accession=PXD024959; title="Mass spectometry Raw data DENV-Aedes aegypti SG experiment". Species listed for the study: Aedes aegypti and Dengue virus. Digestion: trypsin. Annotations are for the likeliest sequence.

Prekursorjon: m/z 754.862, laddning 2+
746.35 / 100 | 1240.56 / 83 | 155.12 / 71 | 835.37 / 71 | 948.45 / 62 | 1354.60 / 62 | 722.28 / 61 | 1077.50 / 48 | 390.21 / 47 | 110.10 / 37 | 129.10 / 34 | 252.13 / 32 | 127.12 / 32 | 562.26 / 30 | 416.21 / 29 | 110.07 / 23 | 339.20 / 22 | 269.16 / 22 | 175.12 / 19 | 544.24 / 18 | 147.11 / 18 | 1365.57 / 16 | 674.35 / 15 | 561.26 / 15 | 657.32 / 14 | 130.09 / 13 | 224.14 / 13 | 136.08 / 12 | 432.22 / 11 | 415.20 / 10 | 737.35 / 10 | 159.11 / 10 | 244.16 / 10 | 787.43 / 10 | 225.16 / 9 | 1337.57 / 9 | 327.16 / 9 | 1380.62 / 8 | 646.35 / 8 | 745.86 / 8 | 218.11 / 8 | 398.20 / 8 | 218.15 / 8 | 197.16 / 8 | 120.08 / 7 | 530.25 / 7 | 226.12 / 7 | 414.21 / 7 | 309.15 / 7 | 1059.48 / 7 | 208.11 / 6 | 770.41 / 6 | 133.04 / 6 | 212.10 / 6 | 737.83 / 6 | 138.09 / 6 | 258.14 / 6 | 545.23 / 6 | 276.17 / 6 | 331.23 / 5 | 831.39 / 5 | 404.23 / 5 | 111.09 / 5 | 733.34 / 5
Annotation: 127.12 is a1, 133.04 is immonium C(cam), 136.08 is immonium Y, 155.12 is b1, 175.12 is y1, 252.13 is b2-NH3, 269.16 is b2, 276.17 is y2, 390.21 is y3, 404.23 is a3, 414.21 is b3-H2O, 415.20 is b3-NH3, 432.22 is b3, 544.24 is b4-NH3, 545.23 is y5-NH3, 561.26 is b4, 562.26 is y5, 646.35 is a5, 657.32 is b5-NH3, 674.35 is b5, 722.28 is y6, 745.86 is p-H2O 2+, 746.35 is p-NH3 2+, 787.43 is b6, 835.37 is y7, 948.45 is y8, 1059.48 is y9-H2O, 1077.50 is y9, 1240.56 is y10, 1337.57 is y11-NH3, 1354.60 is y11
Peptide candidates:
  (+26)-KNYELLC(cam)GDNTR, 90%
Mods: an acetaldehyde adduct on the N-terminus and carbamidomethylation on C7
Cleavages seen: 10 of 11
From protein: Serotransferrin (TF, Q29443)
Location: 244-255
Observed mass: 1507.709 Da